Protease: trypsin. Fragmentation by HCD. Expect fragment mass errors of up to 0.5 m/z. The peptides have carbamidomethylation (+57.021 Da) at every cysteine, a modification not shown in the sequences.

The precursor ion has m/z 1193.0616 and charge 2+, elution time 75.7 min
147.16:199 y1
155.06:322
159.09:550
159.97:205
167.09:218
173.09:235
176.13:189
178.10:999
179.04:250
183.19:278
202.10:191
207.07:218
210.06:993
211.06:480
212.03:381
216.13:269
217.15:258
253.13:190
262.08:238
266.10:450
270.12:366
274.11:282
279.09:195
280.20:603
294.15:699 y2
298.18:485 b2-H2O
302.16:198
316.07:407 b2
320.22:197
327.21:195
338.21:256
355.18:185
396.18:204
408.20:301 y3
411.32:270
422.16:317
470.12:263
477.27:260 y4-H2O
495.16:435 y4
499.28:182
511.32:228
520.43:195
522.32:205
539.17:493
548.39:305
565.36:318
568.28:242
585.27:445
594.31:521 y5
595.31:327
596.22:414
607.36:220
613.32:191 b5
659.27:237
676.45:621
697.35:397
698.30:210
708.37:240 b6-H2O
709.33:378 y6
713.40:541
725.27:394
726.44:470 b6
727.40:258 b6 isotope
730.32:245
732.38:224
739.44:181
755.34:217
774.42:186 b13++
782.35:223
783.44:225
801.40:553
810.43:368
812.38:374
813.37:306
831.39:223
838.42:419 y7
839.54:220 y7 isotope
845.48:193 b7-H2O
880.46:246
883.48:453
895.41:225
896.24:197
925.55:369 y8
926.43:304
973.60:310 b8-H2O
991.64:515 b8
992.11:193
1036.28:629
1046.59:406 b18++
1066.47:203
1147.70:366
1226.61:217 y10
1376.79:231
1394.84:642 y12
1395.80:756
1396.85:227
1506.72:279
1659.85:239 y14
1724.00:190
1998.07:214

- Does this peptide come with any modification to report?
  No, none.

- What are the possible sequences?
  1) WEPLSIHQPAWDSEDVSNFK [secure, 99%]

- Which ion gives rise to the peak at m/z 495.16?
  At m/z 495.16 the ion is y4, which denotes the last 4 residues (SNFK), charge 1+.